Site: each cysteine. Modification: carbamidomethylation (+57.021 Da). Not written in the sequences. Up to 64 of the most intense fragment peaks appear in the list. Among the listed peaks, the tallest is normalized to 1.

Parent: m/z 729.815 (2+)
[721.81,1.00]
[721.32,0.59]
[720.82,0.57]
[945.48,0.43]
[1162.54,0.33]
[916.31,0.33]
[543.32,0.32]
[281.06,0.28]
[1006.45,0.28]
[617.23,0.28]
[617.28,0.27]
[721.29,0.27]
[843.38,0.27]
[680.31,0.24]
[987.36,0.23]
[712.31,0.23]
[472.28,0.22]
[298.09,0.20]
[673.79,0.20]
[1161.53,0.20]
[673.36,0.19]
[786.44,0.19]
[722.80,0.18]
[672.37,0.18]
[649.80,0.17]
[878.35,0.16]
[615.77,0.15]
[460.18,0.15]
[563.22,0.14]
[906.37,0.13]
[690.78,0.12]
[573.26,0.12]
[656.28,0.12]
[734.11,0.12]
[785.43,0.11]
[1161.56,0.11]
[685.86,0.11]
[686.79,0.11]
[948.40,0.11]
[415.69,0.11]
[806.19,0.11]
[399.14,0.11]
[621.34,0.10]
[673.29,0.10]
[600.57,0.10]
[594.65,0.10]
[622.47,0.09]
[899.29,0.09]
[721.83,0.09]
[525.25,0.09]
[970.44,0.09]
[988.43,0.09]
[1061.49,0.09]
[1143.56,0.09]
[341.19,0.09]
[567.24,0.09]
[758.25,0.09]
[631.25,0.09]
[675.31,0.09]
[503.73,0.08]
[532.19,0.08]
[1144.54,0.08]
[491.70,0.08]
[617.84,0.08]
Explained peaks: 721.32 (prec-NH3++); 720.82 (prec-H2O++); 945.48 (y8); 916.31 (b7); 543.32 (y5); 987.36 (b8); 472.28 (y4); 298.09 (b2); 672.37 (y6); 649.80 (y11++); 785.43 (y7); 1161.56 (y10); 399.14 (b3); 1144.54 (y10-NH3)
Likeliest peptide: CHTDCLEAPLSR
Confidence: 99%
Mods: only the fixed ones
Monoisotopic mass: 1457.6391 Da
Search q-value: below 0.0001

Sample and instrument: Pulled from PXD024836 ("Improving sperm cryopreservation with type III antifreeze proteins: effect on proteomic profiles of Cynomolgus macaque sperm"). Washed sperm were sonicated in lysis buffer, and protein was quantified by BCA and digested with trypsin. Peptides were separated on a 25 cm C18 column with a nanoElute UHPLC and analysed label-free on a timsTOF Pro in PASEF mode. Conditions of this sample: organism: Macaca fascicularis; material: sperm. The protease here was trypsin. Data acquired on timsTOF Pro.